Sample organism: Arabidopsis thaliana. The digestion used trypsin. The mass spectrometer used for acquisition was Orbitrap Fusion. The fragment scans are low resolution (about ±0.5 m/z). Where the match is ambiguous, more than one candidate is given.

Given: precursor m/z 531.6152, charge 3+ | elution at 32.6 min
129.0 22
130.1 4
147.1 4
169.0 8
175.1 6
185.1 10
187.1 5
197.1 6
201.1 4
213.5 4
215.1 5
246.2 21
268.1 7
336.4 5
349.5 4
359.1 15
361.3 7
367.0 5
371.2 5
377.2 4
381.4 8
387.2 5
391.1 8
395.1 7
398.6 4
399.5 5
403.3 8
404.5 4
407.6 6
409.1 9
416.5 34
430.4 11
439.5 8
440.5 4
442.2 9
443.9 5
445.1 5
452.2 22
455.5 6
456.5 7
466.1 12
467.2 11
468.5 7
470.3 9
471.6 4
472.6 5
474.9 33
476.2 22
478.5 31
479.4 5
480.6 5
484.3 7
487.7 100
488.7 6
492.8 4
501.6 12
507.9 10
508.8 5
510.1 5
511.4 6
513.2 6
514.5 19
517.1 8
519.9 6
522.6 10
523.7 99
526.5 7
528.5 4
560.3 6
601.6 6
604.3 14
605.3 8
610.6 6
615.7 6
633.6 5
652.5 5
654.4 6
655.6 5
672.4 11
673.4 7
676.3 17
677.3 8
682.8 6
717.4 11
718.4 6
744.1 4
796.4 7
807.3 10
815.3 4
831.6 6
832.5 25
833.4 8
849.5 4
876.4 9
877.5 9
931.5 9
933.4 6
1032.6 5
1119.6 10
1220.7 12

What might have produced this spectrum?
KIMTSTVDIKDDAR, 0.99

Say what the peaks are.
y1 at 175.1; y2 at 246.2; y3 at 361.3; b7^2 at 381.4; y7^2 at 416.5; y8^2 at 466.1; y4 at 476.2; y9-18^2 at 507.9; y10^2 at 560.3; y5 at 604.3; y12^2 at 676.3; y6 at 717.4; y6 isotope at 718.4; y7 at 832.5; y7 isotope at 833.4; b8 at 876.4; y8 at 931.5; y9 at 1032.6; y10 at 1119.6; y11 at 1220.7

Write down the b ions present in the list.
b7 and b8.

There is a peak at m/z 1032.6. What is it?
The signal at m/z 1032.6 corresponds to y9, namely the last 9 residues (TVDIKDDAR), charge 1+.